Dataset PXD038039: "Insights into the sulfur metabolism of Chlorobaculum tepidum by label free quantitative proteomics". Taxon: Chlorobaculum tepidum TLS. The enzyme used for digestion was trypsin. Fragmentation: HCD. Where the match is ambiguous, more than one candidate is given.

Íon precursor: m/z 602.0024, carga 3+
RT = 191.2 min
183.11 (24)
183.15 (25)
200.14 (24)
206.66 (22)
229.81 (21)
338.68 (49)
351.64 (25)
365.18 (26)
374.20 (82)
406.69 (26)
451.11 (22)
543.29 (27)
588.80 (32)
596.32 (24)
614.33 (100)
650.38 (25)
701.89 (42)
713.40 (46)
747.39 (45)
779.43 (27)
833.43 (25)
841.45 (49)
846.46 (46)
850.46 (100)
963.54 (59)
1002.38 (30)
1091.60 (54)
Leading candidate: KGAATNAVQIAELLVGNL plus a sodium ion in place of a proton (+21.982 Da), site not determined
Confidence in the match: 0.40
Not ruled out: none close
Ion assignments:
b6+	543.29
b12++	588.80
b7+	614.33
b14++	701.89
b8+	713.40
y7+	779.43
y8-NH3+	833.43
b9+	841.45
y8+	850.46
y9+	963.54
y10+	1091.60